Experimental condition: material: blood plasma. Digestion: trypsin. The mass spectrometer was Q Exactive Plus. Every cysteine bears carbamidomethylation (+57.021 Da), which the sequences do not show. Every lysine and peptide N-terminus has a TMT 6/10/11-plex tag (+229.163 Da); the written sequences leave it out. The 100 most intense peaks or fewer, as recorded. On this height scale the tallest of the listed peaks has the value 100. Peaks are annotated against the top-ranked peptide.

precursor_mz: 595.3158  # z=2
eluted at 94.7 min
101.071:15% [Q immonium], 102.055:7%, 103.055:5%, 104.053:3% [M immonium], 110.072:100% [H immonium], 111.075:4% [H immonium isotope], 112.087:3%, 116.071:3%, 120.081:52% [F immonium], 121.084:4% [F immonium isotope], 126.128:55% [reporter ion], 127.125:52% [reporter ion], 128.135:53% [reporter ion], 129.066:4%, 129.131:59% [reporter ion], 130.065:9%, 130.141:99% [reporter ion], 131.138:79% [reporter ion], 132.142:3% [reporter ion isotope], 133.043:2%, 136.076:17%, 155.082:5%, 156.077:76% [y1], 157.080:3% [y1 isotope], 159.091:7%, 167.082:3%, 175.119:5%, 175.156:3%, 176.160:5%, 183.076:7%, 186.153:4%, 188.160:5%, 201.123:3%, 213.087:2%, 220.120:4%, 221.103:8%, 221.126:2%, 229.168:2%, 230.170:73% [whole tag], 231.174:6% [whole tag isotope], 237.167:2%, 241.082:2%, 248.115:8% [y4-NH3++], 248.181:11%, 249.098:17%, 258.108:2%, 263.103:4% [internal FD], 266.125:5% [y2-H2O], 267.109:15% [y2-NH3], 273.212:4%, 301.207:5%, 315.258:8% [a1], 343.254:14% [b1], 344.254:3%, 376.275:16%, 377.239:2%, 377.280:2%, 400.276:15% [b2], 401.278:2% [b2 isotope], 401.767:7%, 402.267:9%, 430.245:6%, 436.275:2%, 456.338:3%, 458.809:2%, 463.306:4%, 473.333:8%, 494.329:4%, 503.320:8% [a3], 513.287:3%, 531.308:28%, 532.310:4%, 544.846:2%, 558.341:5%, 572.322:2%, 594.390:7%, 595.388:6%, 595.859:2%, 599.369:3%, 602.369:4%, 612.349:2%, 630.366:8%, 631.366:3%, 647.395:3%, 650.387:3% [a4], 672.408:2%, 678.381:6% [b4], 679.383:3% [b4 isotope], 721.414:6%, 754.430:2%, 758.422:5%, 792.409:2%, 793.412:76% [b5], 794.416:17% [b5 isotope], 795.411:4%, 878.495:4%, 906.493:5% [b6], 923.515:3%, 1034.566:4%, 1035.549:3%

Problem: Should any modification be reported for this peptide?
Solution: No modification to report.

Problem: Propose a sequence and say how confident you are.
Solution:
1) LGMFDIQH (very strong)

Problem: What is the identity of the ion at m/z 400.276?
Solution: That peak, m/z 400.276, is b2: the first 2 residues (LG), charge 1+.

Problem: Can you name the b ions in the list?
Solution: b1, b2, b4, b5 and b6.

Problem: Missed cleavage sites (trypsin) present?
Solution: Zero.